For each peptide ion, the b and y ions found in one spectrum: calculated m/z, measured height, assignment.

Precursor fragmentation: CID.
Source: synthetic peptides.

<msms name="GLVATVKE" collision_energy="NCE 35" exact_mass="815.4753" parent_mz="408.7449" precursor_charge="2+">
<mass>148.060 171.113 270.181 276.155 323.692 335.218 341.218 375.224 380.234 442.266 476.271 541.334 547.309 646.377 669.429</mass>
<int>61 34 50 13 42 47 37 21 2 16 52 82 100 79 82</int>
<ann>"y1" "b2" "b3" "y2" "y6^2" "b7^2" "b4" "y3" "y7^2" "b5" "y4" "b6" "y5" "y6" "b7"</ann>
</msms>

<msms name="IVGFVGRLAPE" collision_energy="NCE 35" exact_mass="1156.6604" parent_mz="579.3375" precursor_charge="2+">
<mass>213.160 245.113 270.181 316.150 417.250 457.285 473.261 505.811 516.318 522.795 642.357 729.441 741.425 842.525 913.562 945.515 1010.615</mass>
<int>3 53 1 3 4 4 3 5 6 1 13 3 11 6 100 17 1</int>
<ann>"b2" "y2" "b3" "y3" "b4" "b9^2" "y9^2" "b10^2" "b5" "y10^2" "y6" "b7" "y7" "b8" "b9" "y9" "b10"</ann>
</msms>

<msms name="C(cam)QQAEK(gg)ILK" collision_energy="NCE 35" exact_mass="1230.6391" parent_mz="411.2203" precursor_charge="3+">
<mass>147.113 260.197 289.096 308.213 373.281 417.155 430.190 472.282 486.732 488.192 536.311 543.274 615.419 617.235 744.461 859.373 972.457</mass>
<int>30 42 13 31 100 12 14 33 32 28 2 27 38 27 4 3 5</int>
<ann>"y1" "y2" "b2" "y4^2" "y3" "b3" "b6^2" "y7^2" "b7^2" "b4" "y8^2" "b8^2" "y4" "b5" "y5" "b6" "b7"</ann>
</msms>